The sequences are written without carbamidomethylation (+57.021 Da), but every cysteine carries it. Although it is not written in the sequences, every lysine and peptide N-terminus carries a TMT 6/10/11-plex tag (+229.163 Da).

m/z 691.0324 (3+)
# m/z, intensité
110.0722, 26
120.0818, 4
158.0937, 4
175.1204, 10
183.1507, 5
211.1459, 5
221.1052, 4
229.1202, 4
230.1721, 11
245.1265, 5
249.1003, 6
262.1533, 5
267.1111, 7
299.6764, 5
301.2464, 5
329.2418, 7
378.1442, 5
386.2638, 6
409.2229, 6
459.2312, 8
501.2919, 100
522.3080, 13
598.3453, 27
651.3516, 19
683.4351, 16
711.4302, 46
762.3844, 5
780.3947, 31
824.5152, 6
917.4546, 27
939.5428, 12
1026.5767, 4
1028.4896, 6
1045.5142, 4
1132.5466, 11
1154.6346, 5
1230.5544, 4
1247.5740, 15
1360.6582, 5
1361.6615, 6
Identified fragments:
m/z 175.1204: y1
m/z 262.1533: y2
m/z 409.2229: y3
m/z 522.3080: y4
m/z 651.3516: y5
m/z 780.3947: y6
m/z 917.4546: y7
m/z 459.2312: y7++
m/z 1045.5142: y8
m/z 1132.5466: y9
m/z 1247.5740: y10
m/z 1360.6582: y11
m/z 329.2418: b1
m/z 386.2638: b2
m/z 501.2919: b3
m/z 598.3453: b4
m/z 711.4302: b5
m/z 824.5152: b6
m/z 939.5428: b7
m/z 1026.5767: b8
m/z 1154.6346: b9
m/z 158.0937: y1-NH3
m/z 245.1265: y2-NH3
m/z 762.3844: y6-H2O
m/z 1028.4896: y8-NH3
m/z 1230.5544: y10-NH3
m/z 301.2464: a1
m/z 683.4351: a5
m/z 183.1507: int PL-CO
m/z 211.1459: int PL
m/z 229.1202: int ID
m/z 249.1003: int HE-H2O
m/z 267.1111: int HE
m/z 110.0722: H immonium
m/z 120.0818: F immonium
m/z 230.1721: intact tag
m/z 1361.6615: y11 isotope
Candidate sequences:
* VGDPLIDSQHEELFSR: very strong
Mods: only the fixed ones
Monoisotopic mass: 2070.0585 Da
Share of listed intensity explained: 97%
Backbone bonds with an ion: 15 of 15
Protein: Hemerythrin-like metal-binding protein (Dhaf_2262, B8FST2)
Organism: Desulfitobacterium hafniense

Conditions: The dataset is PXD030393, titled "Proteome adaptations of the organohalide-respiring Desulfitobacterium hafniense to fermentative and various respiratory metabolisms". Source organism: Desulfitobacterium hafniense DCB-2. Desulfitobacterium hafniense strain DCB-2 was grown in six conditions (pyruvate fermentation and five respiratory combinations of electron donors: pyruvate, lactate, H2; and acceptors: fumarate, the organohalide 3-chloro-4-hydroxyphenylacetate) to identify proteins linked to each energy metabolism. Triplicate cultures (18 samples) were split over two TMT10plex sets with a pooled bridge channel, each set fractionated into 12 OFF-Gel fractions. Sample details: strain: DCB-2; material: cells; extract: OFF-Gel peptide fraction; fraction: 01. Digest: trypsin. MS instrument: Orbitrap Fusion Lumos | fragmentation: HCD.